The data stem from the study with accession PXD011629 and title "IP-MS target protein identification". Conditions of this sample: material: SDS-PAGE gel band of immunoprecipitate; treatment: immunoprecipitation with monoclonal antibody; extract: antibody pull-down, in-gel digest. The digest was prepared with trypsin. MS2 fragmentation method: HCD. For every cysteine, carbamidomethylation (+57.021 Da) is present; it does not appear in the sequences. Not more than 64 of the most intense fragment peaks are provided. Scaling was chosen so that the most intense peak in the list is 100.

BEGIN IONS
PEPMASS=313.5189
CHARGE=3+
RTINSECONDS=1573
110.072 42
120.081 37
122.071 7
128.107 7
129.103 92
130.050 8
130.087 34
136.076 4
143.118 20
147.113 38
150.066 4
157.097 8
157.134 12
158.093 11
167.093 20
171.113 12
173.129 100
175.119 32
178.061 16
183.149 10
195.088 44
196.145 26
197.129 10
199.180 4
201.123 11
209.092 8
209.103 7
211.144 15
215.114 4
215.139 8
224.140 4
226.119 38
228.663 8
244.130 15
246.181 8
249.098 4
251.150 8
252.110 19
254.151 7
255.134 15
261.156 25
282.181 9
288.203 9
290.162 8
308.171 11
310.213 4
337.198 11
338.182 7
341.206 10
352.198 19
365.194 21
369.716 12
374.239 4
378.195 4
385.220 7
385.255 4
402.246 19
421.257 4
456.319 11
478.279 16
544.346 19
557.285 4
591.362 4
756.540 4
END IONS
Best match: SLGHGLINK
Match probability: 99%
Elemental formula: C41H71N13O12 | Precursor error: +0.4 ppm | Bond coverage: 6 of 8 | Protein's organism: Homo sapiens | Observed mass: 937.535 Da | Residues the ladder does not order: S1-L2, G5-L6
Marked peaks:
110.072  imm. H
129.103  y_1-H2O
130.087  y_1-NH3
147.113  y_1
173.129  a_2
201.123  b_2
244.130  y_2-NH3
252.110  internal-GHG
261.156  y_2
308.171  internal-LGH
341.206  y_6²⁺
365.194  internal-LGHG
369.716  y_7²⁺
374.239  y_3
421.257  internal-HGLI
544.346  y_5